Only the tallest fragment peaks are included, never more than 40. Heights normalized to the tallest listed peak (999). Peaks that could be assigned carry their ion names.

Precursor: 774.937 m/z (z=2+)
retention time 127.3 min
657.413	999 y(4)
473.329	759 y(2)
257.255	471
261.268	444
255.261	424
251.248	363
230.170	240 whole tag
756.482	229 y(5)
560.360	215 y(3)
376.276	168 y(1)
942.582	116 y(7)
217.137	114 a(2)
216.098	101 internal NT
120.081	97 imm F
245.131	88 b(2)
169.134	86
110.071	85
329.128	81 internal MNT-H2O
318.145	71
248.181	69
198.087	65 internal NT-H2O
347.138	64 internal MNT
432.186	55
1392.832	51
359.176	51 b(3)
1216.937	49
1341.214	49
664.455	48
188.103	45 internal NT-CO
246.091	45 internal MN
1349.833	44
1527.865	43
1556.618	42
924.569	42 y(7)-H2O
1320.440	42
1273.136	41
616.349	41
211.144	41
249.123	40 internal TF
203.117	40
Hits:
  IMNTFSVVPSPK[TMT6plex]: 0.99
Elemental formula: C68[13C]4H118N15[15N]O19S
Explained intensity: 58%
Bond coverage: 8 of 11
Neutral mass: 1547.859 Da
Stretches of unproven order: I1-M2, T4-F5, S6-V7

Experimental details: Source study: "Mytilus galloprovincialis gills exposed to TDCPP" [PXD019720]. The sample material stems from Mytilus galloprovincialis. Sample conditions: run type: fraction series; material: gills; mixed conditions: control, solvent control (acetone) and TDCPP 10 µg/L at 7 and 28 days; extract: high pH reversed-phase peptide fraction; fraction: fraction 5. Peptides were produced with trypsin as the protease. Run on LTQ Orbitrap Elite.